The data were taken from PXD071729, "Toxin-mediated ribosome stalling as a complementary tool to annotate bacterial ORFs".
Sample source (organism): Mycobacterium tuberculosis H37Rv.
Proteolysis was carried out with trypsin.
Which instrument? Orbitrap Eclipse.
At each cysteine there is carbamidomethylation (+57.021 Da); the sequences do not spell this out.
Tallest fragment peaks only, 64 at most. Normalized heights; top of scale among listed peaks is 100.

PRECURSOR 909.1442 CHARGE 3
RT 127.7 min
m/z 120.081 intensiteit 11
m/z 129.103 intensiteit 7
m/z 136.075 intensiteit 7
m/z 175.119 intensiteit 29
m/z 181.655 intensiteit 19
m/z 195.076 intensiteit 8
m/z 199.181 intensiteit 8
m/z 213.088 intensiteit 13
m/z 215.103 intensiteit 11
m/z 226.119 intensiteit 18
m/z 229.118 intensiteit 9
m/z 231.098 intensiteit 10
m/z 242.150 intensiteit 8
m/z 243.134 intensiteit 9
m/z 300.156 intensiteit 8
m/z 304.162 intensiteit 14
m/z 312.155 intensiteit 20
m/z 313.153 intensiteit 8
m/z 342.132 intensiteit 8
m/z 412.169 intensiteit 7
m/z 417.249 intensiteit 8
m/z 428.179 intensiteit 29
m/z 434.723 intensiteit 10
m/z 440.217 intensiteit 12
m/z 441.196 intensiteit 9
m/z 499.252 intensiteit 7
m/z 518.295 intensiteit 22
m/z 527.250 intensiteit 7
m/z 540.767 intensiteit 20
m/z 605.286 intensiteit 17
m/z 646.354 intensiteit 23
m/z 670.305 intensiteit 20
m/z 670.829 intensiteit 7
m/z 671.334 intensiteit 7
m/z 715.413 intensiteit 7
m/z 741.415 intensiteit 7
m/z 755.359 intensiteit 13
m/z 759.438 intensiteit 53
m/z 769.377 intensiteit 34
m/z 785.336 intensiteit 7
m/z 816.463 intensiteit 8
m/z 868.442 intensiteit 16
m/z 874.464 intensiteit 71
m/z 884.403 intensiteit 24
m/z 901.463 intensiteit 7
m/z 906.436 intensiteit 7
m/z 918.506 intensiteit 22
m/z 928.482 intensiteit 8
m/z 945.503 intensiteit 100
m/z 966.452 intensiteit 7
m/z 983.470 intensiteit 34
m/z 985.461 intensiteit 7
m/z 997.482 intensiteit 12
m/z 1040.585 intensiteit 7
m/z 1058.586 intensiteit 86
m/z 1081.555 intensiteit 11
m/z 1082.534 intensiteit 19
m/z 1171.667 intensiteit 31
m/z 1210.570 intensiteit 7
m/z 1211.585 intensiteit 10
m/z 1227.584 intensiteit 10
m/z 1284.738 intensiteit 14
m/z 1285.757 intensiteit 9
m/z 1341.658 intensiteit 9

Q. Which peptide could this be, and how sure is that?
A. VDPQSDIEVVETELILADLQTLER, confident, 99%

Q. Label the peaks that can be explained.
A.
ion	m/z
y8	945.503
y9	1058.586
y7	874.464
y6	759.438
b9	983.470
y10	1171.667
y1	175.119
internal-DPQS	428.179
b8	884.403
y5	646.354
y4	518.295
internal-PQSDIE	670.305
b3	312.155
b10	1082.534
internal-PQ	226.119
y2	304.162
internal-DP	213.088
b7	755.359
b4	440.217
b2	215.103
internal-ET	231.098
b11	1211.585
internal-DI	229.118
internal-IE	243.134
y3	417.249
internal-PQS	313.153
internal-LQ	242.150
internal-LAD	300.156
y8-NH3	928.482
y9-H2O	1040.585
b5	527.250
b9-NH3	966.452
a5	499.252

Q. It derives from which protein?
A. Ribosome-binding ATPase YchF (ychF, O53459), residues 119 to 142.

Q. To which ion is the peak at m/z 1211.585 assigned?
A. The ion observed at m/z 1211.585 is b11. It represents the first 11 residues (VDPQSDIEVVE), charge 1+.

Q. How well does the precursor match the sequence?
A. The calculated m/z is 909.1429, so the error is +1.4 ppm.

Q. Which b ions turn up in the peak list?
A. b2, b3, b4, b5, b7, b8, b9, b10 and b11.